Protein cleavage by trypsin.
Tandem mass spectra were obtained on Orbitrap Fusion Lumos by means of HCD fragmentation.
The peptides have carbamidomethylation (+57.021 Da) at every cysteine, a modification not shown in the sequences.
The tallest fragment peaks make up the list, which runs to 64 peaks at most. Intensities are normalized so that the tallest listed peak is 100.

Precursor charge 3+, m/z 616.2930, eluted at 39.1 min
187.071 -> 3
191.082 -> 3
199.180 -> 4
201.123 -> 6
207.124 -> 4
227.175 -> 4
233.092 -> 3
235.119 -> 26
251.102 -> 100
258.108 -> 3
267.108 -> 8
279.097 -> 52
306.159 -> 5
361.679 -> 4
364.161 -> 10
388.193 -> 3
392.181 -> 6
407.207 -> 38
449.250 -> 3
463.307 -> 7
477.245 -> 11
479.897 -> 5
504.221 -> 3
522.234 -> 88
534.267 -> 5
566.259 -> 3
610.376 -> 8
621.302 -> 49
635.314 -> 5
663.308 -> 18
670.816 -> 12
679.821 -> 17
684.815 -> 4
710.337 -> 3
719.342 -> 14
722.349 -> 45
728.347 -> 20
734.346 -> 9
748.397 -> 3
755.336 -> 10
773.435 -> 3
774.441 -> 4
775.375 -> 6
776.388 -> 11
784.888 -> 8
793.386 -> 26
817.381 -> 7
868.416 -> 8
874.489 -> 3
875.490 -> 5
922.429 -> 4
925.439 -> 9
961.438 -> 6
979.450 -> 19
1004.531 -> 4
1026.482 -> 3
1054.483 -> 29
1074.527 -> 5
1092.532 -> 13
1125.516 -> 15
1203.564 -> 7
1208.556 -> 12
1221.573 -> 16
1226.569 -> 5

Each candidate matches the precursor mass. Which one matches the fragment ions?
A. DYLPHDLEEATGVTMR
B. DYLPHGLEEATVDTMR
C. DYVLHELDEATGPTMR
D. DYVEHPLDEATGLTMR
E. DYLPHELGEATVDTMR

E (DYLPHELGEATVDTMR).

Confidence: secure, 99%
Explained peaks: 251.102: a2, 522.234: y4, 279.097: b2, 621.302: y5, 722.349: y6, 407.207: y3, 1054.483: b9, 235.119: int. PH, 793.386: y7, 728.347: y13²⁺, 979.450: y9, 663.308: int. PHELGE, 679.821: y12²⁺, 1221.573: y11, 1125.516: b10, 719.342: y13-H2O²⁺, 1092.532: y10, 670.816: y12-H2O²⁺, 1208.556: b11-H2O, 477.245: int. LPHE, 364.161: int. PHE, 755.336: b6, 925.439: b8, 784.888: y14²⁺, 868.416: b7, 267.108: int. HE, 1203.564: y11-H2O, 961.438: y9-H2O, 775.375: y7-H2O, 201.123: int. TV, 392.181: b3, 1074.527: y10-H2O, 306.159: y2, 534.267: int. PHELG, 1226.569: b11, 922.429: y8, 361.679: y6²⁺, 207.124: int. PH-CO, 258.108: int. GEA, 187.071: int. GE, 504.221: y4-H2O, 1026.482: a9, 388.193: y7-H2O²⁺